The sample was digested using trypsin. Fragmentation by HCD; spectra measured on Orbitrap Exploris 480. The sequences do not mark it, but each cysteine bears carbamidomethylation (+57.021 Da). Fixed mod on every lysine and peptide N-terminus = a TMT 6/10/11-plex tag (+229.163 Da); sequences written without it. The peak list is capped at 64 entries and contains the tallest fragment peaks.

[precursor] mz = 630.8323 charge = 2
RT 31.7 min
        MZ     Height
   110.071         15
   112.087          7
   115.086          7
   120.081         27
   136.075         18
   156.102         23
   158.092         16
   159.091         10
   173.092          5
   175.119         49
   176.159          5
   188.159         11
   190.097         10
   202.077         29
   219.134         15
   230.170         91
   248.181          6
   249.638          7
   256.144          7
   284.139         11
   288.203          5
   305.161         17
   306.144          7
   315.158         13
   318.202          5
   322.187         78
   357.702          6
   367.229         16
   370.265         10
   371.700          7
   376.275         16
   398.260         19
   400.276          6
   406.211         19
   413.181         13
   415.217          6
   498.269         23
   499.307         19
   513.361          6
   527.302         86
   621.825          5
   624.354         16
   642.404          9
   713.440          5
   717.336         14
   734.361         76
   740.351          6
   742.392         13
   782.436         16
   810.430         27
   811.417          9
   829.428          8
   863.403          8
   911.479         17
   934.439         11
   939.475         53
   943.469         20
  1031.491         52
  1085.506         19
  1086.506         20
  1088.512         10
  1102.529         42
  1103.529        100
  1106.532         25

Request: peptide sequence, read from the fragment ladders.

The neutral mass of the precursor (m/z 630.8323, 2+) is 1259.650 Da.

y-ion ladder, read starting at the C-terminus, from H2O plus a proton (19.018):
y1 175.119: +156.101 = R
y2 322.187: +147.068 = F
y? 734.361: +412.174 = an unassigned stretch
y? 863.403: +129.042 = E
y? 934.439: +71.036 = A
Subtract the last y ion from the whole peptide (MH+): 326.22 = P with the terminal +229.16

We read the b series from the N-terminus, starting from a proton (1.007):
b2 398.260: +397.253 = a gap, perhaps A + P, after taking off the terminal +229.16
b3 527.302: +129.042 = E
b4 624.354: +97.052 = P
b5 810.430: +186.076 = W
b6 939.475: +129.045 = E
(MH+ - H2O) less the final b ion: 303.17 = a gap, perhaps F + R

We match the spectrum to PAEPWEFR, calculated mass 1259.650 Da.

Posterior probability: 99%
Identified fragments: 112.087 (imm. R-NH3), 120.081 (imm. F), 158.092 (y1-NH3), 159.091 (imm. W), 175.119 (y1), 230.170 (whole tag), 256.144 (int. PW-CO), 284.139 (int. PW), 305.161 (y2-NH3), 322.187 (y2), 370.265 (a2), 398.260 (b2), 413.181 (int. EPW), 499.307 (a3), 527.302 (b3), 621.825 (prec-H2O^2), 624.354 (b4), 717.336 (y5-NH3), 734.361 (y5), 782.436 (a5), 810.430 (b5), 863.403 (y6), 911.479 (a6), 934.439 (y7), 939.475 (b6)